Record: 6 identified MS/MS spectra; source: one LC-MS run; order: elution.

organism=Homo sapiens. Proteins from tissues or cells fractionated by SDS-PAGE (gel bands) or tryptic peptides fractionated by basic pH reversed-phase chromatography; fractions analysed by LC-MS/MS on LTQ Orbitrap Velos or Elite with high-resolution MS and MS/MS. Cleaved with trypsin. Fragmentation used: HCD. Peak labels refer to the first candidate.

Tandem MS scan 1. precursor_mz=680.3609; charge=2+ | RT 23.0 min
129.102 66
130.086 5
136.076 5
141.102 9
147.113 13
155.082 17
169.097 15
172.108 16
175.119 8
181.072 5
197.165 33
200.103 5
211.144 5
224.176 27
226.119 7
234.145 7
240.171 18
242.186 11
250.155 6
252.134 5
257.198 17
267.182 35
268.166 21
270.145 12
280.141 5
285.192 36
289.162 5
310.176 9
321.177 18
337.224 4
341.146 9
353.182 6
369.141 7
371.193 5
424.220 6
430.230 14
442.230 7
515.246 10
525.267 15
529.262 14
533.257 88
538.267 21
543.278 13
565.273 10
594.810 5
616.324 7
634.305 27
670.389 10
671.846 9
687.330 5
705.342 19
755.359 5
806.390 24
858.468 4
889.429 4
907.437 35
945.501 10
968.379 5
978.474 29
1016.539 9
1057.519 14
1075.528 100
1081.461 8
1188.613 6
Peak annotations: {"y1 +K": 147.113, "y2 +S": 234.145, "y3 +S": 321.177, "y5 +PD": 533.257, "y6 +T": 634.305, "y7 +A": 705.342, "y8 +T": 806.390, "y9 +T": 907.437, "y10 +A": 978.474, "y11 +P": 1075.528, "y11++": 538.267, "y12 +L": 1188.613, "y12++": 594.810, "b1 +[Carbamyl]-K": 172.108, "b2 +L": 285.192, "y1-H2O": 129.102, "y1-NH3": 130.086, "y5-H2O": 515.246, "y7-H2O": 687.330, "y9-H2O": 889.429, "y11-H2O": 1057.519, "y11-H2O++": 529.262, "b2-H2O": 267.182, "b2-NH3": 268.166, "a2": 257.198, "precursor-NH3++": 671.846, "int(PA-CO)": 141.102, "int(PA)": 169.097, "int(LP)": 211.144, "int(PAT-H2O)": 252.134, "int(PAT)": 270.145, "int(PATT)": 371.193, "int(PATTA)": 442.230, "int(PATTAT)": 543.278}
Sequences that fit: {"[Carbamyl]-KLPATTATPDSSK": "99%"}
Error: +2.3 ppm | Share of listed intensity explained: 71% | Bond coverage: 11 of 12 | From protein: SH3 domain-containing kinase-binding protein 1 (SH3KBP1, Q96B97) | Measured neutral mass: 1358.707 Da

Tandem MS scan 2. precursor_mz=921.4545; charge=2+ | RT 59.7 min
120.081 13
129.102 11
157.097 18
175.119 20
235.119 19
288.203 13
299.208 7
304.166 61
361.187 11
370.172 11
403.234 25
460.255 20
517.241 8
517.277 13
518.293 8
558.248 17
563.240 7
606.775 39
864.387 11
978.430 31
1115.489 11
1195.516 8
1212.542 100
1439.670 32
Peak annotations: {"y1 +R": 175.119, "y2 +L": 288.203, "y4 +TE": 518.293, "y7 +C[Carbamidomethyl]GE": 864.387, "y8 +N": 978.430, "y9 +H": 1115.489, "y9++": 558.248, "y10 +P": 1212.542, "y10++": 606.775, "y13 +GGI": 1439.670, "b1 +[Carbamyl]-I": 157.097, "b2 +F": 304.166, "b3 +V": 403.234, "b4 +G": 460.255, "b5 +G": 517.277, "y10-NH3": 1195.516, "a1": 129.102, "int(PH)": 235.119, "int(FVGG)": 361.187, "immonium F": 120.081}
Sequences that fit: {"[Carbamyl]-IFVGGIPHNC[Carbamidomethyl]GETELR": "99%"}
Error: +2.9 ppm | Share of listed intensity explained: 94% | Bond coverage: 12 of 15 | From protein: DAZ-associated protein 1 (DAZAP1, Q96EP5) | Measured neutral mass: 1840.894 Da

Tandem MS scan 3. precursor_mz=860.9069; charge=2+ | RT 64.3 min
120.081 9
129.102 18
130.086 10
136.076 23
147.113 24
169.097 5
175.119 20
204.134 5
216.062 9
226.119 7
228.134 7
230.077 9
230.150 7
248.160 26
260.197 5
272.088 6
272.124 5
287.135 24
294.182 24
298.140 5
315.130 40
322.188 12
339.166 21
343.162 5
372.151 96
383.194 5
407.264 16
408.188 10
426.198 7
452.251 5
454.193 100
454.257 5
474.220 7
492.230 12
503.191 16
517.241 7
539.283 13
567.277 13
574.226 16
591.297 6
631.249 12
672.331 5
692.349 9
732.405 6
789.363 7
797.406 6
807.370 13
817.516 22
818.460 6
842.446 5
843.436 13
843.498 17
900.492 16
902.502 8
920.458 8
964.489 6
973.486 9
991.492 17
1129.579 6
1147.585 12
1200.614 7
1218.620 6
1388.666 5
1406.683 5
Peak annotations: {"y1 +K": 147.113, "y2 +T": 248.160, "y4 +ED": 492.230, "y5 +V": 591.297, "y6 +T": 692.349, "y7 +D": 807.370, "y8 +I": 920.458, "y9 +A": 991.492, "y11 +GV": 1147.585, "y12 +A": 1218.620, "y14 +GM": 1406.683, "b2 +[Carbamyl]-GD": 216.062, "b3 +V": 315.130, "b4 +G": 372.151, "b5 +M": 503.191, "b6 +A": 574.226, "b7 +G": 631.249, "y1-H2O": 129.102, "y1-NH3": 130.086, "y2-H2O": 230.150, "y4-H2O": 474.220, "y7-H2O": 789.363, "y9-H2O": 973.486, "y11-H2O": 1129.579, "y12-H2O": 1200.614, "y14-H2O": 1388.666, "a3": 287.135, "int(AGV)": 228.134, "int(DVG)": 272.124}
Sequences that fit: {"[Carbamyl]-GDVGMAGVAIDTVEDTK": "99%"}
Error: +0.4 ppm | Share of listed intensity explained: 49% | Bond coverage: 14 of 16 | From protein: Methylmalonyl-CoA mutase, mitochondrial (MMUT, P22033) | Measured neutral mass: 1719.799 Da

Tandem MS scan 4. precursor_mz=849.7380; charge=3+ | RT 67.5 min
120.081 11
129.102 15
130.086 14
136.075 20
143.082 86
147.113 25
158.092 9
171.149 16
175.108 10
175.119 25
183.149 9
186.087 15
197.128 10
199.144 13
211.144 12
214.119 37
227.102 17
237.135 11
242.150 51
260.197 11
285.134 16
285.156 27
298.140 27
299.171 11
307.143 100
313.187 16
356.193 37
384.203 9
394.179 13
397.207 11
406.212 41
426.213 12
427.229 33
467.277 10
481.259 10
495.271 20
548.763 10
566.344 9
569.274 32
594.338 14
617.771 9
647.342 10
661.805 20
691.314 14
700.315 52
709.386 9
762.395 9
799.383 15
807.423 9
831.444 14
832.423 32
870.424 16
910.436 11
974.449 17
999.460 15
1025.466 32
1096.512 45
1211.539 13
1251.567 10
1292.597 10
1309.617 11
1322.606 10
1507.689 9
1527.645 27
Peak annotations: {"y1 +K": 147.113, "y2 +C[Carbamidomethyl]": 307.143, "y3 +V": 406.212, "y4 +Y": 569.274, "y5 +M": 700.315, "y6 +V": 799.383, "y7 +A": 870.424, "y8 +E": 999.460, "y9 +P": 1096.512, "y9++": 548.763, "y10 +D": 1211.539, "y13 +NSD": 1527.645, "b1 +[Carbamyl]-V": 143.082, "b2 +V": 242.150, "b3 +N": 356.193, "b4 +A": 427.229, "y1-H2O": 129.102, "y1-NH3": 130.086, "int(NA-CO)": 158.092, "int(PI-CO)": 183.149, "int(NA)": 186.087, "int(PI)": 211.144, "int(VN)": 214.119, "int(PE)": 227.102, "int(HV)": 237.135, "int(FH)": 285.134, "int(VNA)": 285.156, "int(PEA)": 298.140, "int(FHV)": 384.203, "int(VMY)": 394.179, "int(PEAV)": 397.207, "int(PIFH)": 495.271, "int(PIFHV)": 594.338, "int(PEAVMY)": 691.314, "immonium F": 120.081, "immonium Y": 136.075}
Sequences that fit: {"[Carbamyl]-VVNAPIFHVNSDDPEAVMYVC[Carbamidomethyl]K": "99%"}
Error: -0.5 ppm | Share of listed intensity explained: 71% | Bond coverage: 15 of 21 | From protein: 2-oxoglutarate dehydrogenase complex component E1 (OGDH, Q02218) | Measured neutral mass: 2546.192 Da

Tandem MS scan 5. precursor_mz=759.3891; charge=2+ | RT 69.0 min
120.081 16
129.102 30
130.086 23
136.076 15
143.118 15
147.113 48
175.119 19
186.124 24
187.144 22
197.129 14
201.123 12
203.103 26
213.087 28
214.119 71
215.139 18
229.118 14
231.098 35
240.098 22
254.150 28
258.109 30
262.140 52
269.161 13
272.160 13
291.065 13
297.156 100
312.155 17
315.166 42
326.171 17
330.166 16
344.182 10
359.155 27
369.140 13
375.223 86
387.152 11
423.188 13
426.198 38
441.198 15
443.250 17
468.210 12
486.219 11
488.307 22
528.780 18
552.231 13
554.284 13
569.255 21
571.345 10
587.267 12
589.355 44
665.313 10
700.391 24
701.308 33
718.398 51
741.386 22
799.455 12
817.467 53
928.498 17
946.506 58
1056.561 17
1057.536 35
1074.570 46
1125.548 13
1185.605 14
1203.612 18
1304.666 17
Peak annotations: {"y1 +K": 147.113, "y2 +D": 262.140, "y3 +L": 375.223, "y4 +I": 488.307, "y5 +T": 589.355, "y6 +E": 718.398, "y7 +V": 817.467, "y8 +E": 946.506, "y9 +Q": 1074.570, "y10 +E": 1203.612, "y11 +T": 1304.666, "b2 +[Carbamyl]-GL": 214.119, "b3 +T": 315.166, "b6 +EQE": 701.308, "y1-H2O": 129.102, "y1-NH3": 130.086, "y5-H2O": 571.345, "y6-H2O": 700.391, "y7-H2O": 799.455, "y8-H2O": 928.498, "y9-H2O": 1056.561, "y9-NH3": 1057.536, "y9-H2O++": 528.780, "y10-H2O": 1185.605, "b3-H2O": 297.156, "b4-H2O": 426.198, "b10-H2O": 1125.548, "a2": 186.124, "int(LT-CO)": 187.144, "int(LT-H2O)": 197.129, "int(EV-CO)": 201.123, "int(TE-CO)": 203.103, "int(TE-H2O)": 213.087, "int(LT)": 215.139, "int(EV)": 229.118, "int(TE)": 231.098, "int(EQ-H2O)": 240.098, "int(EQ)": 258.109, "int(VET-H2O)": 312.155, "int(LTE-H2O)": 326.171, "int(VET)": 330.166, "int(LTE)": 344.182, "int(TEQ)": 359.155, "int(EQE-H2O)": 369.140, "int(EQE)": 387.152, "int(VETI)": 443.250, "int(EQEV)": 486.219}
Sequences that fit: {"[Carbamyl]-GLTEQEVETILDK": "99%"}
Error: +1.0 ppm | Share of listed intensity explained: 84% | Bond coverage: 11 of 12 | From protein: Cullin-3 (CUL3, Q13618) | Measured neutral mass: 1516.764 Da

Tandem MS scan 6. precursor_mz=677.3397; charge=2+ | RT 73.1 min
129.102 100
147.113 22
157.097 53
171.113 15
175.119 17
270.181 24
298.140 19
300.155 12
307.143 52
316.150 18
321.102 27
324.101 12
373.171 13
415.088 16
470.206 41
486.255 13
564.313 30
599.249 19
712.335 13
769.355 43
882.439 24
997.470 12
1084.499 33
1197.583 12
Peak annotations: {"y1 +K": 147.113, "y2 +C[Carbamidomethyl]": 307.143, "y3 +Y": 470.206, "y4 +E": 599.249, "y5 +L": 712.335, "y6 +G": 769.355, "y7 +I": 882.439, "y8 +D": 997.470, "y9 +S": 1084.499, "y10 +L": 1197.583, "b1 +[Carbamyl]-I": 157.097, "b2 +L": 270.181, "a1": 129.102, "int(IG)": 171.113, "int(LSD-H2O)": 298.140, "int(GLE)": 300.155, "int(LSD)": 316.150, "int(YC[Carbamidomethyl])": 324.101, "int(SDIG)": 373.171}
Sequences that fit: {"[Carbamyl]-ILSDIGLEYC[Carbamidomethyl]K": "99%"}
Error: +0.2 ppm | Share of listed intensity explained: 84% | Bond coverage: 10 of 10 | From protein: Activity-dependent neuroprotector homeobox protein (ADNP, Q9H2P0) | Measured neutral mass: 1352.665 Da